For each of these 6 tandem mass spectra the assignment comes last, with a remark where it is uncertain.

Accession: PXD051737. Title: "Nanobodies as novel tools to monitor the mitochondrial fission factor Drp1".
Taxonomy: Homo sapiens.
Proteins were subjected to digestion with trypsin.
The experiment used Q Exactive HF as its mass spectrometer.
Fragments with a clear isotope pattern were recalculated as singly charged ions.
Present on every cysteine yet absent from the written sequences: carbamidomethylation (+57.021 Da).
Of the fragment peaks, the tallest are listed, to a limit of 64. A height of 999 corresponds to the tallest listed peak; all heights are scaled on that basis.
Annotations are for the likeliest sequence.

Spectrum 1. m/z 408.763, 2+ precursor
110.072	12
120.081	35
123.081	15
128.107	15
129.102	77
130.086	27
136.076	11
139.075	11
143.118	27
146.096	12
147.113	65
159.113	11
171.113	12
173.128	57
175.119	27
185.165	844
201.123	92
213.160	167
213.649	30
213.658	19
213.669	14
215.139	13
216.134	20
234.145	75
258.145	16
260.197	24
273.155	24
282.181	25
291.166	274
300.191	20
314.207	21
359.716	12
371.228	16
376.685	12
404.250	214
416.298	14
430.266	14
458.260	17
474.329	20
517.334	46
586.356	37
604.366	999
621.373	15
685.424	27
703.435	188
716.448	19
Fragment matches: 129.10 (y1-H2O), 130.09 (y1-NH3), 143.12 (int IG-CO), 147.11 (y1), 171.11 (int IG), 173.13 (int SL-CO), 185.17 (a2), 201.12 (int SL), 213.16 (b2), 216.13 (y2-H2O), 234.15 (y2), 258.15 (int IGS), 273.16 (y3-H2O), 282.18 (b3-H2O), 291.17 (y3), 300.19 (b3), 314.21 (int SLI), 371.23 (int SLIG), 404.25 (y4), 517.33 (y5), 586.36 (y6-H2O), 604.37 (y6), 685.42 (y7-H2O), 703.44 (y7)
Leading candidate: LVSLIGSK
Confidence: 0.98
Mods: none | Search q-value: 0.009 | From protein: Proteasome subunit alpha type-1 (PSMA1, P25786) | Protein's organism: Homo sapiens | Neutral mass: 815.511 Da

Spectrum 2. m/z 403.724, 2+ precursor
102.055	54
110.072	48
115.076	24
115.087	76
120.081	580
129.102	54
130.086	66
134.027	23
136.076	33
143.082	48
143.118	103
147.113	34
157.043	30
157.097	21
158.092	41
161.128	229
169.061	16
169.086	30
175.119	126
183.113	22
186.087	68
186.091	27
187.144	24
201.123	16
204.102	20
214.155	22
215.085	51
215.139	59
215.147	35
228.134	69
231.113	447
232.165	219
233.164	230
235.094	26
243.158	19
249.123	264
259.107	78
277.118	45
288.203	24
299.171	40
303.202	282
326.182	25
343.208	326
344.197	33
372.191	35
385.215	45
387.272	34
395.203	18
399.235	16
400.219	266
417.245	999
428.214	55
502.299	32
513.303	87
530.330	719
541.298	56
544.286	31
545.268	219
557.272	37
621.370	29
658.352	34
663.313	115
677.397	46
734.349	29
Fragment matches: no assignments
Leading candidate: no peptide assigned
Neutral mass: 805.433 Da

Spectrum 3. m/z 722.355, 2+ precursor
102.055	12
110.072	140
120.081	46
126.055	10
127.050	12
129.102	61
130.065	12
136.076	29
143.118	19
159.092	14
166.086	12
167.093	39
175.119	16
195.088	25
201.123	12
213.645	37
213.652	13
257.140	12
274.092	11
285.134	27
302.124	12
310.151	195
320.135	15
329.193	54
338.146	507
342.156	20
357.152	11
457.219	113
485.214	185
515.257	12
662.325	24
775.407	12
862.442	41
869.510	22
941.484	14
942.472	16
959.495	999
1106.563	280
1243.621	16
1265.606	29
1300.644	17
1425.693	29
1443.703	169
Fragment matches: no assignments
Leading candidate: unidentified
Neutral mass: 1442.695 Da

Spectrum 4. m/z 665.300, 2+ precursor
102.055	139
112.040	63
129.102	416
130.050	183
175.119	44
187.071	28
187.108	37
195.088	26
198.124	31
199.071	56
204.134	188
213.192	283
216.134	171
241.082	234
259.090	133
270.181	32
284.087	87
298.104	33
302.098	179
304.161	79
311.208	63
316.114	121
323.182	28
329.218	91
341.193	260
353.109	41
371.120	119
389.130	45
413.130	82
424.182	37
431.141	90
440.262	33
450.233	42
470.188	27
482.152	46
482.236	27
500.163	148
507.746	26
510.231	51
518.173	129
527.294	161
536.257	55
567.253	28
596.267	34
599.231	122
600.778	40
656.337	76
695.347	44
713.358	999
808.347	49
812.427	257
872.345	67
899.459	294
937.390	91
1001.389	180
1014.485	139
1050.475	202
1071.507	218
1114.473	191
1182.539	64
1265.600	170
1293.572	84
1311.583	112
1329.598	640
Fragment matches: 102.06 (imm E), 175.12 (y1), 198.12 (b2-H2O), 216.13 (b2), 304.16 (y2), 311.21 (b3-H2O), 329.22 (b3), 596.27 (y4), 808.35 (y6-CH4SO), 872.35 (y6), 937.39 (y7-CH4SO), 1001.39 (y7), 1050.48 (y8-CH4SO), 1114.47 (y8), 1329.60 (parent)
Leading candidate: SKLEEM[Oxidation]YEER
Confidence: 0.90
Mods: oxidation on M6 | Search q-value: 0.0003 | From protein: Kinesin-like protein KIF15 (KIF15, Q9NS87) | Protein's organism: Homo sapiens | Neutral mass: 1328.585 Da

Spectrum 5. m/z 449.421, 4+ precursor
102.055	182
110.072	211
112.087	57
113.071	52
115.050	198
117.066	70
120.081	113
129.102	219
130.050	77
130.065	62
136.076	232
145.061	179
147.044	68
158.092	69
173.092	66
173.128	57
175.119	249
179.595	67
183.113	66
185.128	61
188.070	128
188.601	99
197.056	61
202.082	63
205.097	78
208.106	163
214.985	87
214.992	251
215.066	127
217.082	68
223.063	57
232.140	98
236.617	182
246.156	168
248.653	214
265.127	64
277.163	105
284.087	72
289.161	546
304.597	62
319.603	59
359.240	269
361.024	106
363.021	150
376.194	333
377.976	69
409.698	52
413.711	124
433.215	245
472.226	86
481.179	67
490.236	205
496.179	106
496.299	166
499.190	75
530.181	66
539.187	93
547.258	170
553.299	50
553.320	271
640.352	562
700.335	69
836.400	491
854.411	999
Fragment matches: no assignments
Leading candidate: no confident match
Neutral mass: 1793.655 Da

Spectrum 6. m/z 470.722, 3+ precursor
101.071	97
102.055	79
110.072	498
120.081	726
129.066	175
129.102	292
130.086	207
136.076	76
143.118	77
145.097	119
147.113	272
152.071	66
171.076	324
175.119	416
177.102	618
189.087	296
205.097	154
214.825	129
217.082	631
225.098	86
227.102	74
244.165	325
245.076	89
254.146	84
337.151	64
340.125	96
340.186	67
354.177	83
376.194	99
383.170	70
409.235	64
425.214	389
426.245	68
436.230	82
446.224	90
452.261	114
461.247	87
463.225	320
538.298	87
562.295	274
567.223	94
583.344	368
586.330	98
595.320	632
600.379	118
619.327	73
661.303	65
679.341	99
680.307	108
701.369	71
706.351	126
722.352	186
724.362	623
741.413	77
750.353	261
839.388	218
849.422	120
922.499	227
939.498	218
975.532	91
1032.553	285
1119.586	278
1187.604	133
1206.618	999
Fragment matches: no assignments
Leading candidate: unknown
Neutral mass: 1409.144 Da